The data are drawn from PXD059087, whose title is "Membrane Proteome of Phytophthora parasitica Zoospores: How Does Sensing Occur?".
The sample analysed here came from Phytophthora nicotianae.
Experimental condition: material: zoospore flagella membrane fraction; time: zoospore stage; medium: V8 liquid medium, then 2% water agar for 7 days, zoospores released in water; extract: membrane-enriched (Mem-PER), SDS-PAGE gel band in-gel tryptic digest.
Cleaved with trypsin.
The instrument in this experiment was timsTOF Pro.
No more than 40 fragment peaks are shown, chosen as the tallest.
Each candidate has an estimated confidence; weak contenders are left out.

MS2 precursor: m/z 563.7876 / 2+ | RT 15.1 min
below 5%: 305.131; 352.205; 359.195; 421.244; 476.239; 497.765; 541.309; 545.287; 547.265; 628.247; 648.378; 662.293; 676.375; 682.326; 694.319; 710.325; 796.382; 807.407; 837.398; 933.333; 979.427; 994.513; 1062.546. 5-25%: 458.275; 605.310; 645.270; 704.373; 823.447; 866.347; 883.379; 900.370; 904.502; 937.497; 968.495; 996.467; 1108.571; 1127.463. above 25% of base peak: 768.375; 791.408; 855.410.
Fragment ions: 458.275 -> y4, 605.310 -> y5, 768.375 -> y6, 855.410 -> y7, 968.495 -> y8, 359.195 -> b4, 541.309 -> y5-CH4SO, 704.373 -> y6-CH4SO, 791.408 -> y7-CH4SO, 837.398 -> y7-H2O, 476.239 -> y8-NH3++
Shortlist:
1) SAISYM(+15.99)PSVR 99%
Monoisotopic mass: 1125.5488 Da; Mass error: +10.5 ppm; Backbone bonds with an ion: 5 of 9; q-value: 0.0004; Residues whose order the peaks leave open: S1-A2, P7-R10